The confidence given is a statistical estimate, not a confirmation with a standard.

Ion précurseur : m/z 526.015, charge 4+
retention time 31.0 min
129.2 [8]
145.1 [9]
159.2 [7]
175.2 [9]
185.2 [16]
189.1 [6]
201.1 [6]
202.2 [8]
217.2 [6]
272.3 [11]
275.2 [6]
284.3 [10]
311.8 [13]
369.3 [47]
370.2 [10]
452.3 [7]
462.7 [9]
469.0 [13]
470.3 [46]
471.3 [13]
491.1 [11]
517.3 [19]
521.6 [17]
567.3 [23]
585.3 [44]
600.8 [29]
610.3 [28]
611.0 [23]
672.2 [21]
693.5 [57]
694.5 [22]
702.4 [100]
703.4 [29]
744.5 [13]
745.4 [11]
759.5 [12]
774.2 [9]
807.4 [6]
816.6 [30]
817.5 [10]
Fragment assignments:
ion	m/z
b15 2+	702.4
b15-H2O 2+	693.5
y3	369.3
y4	470.3
y5	585.3
b17 2+	816.6
b13 2+	610.3
y5-H2O	567.3
y20 3+	672.2
precursor-H2O 4+	521.6
y4 M+1	471.3
y2	272.3
y1	175.2
y15 2+	774.2
b2	145.1
b3	202.2
y4-H2O	452.3
b4 2+	159.2
b17-H2O 2+	807.4
Matches:
1. SGGDTHSPPRGLGPSIDTPPR (very high, 99%)
Modified residues: none; Theoretical neutral mass: 2100.0348 Da; Matched intensity: 64%; Cleavages seen: 12 of 20; From protein: SLIT-ROBO Rho GTPase-activating protein 3 (Srgap3, Q812A2); Protein positions: 868-888; Observed mass: 2100.031 Da; Residues the ladder does not order: T5-H6, S7-G13, P14-S15

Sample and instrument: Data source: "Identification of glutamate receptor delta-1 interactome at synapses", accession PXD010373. Origin (species): Mus musculus. Recorded for this sample: strain: Swiss; material: brain synaptic membrane fraction; time: postnatal day 15; extract: immunoprecipitation, on-bead tryptic digest. Protein digestion was performed with trypsin. Spectra were acquired by HCD fragmentation; the instrument was Orbitrap Fusion Lumos. Fragment m/z values are accurate only to about 0.5.